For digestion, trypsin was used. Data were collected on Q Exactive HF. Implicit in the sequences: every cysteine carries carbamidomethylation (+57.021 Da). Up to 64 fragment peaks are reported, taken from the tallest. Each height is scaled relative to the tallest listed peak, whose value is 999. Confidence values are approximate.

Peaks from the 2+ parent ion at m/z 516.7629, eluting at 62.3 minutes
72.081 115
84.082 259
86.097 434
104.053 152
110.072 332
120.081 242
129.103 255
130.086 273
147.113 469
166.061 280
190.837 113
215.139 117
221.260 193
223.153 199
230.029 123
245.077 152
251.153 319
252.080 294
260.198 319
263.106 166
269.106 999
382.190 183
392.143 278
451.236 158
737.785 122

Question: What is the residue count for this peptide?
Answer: 8 residues long.

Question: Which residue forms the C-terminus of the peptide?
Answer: K, that is, lysine.

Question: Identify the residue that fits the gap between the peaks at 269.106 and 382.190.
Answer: Difference 113.084, in line with leucine or isoleucine (L/I) (residue mass 113.084).

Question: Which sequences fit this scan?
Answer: MHIFDELK [0.99]

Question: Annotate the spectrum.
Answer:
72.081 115 unknown
84.082 259 immonium K-NH3
86.097 434 immonium L/I
104.053 152 immonium M
110.072 332 immonium H
120.081 242 immonium F
129.103 255 y1-H2O
130.086 273 y1-NH3
147.113 469 y1
166.061 280 unknown
190.837 113 unknown
215.139 117 unknown
221.260 193 unknown
223.153 199 unknown
230.029 123 unknown
245.077 152 int. DE
251.153 319 unknown
252.080 294 unknown
260.198 319 y2
263.106 166 unknown
269.106 999 b2
382.190 183 b3
392.143 278 int. FDE
451.236 158 y7++
737.785 122 unknown

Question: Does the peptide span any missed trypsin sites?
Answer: None were missed.

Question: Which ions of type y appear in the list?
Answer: y1, y2 and y7.

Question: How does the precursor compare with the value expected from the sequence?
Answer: Theoretical m/z = 516.7628, thus error = +0.2 ppm.

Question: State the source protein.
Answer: Tyrosine--tRNA ligase (tyrS, Q04I74, Streptococcus pneumoniae), residues 1 to 8.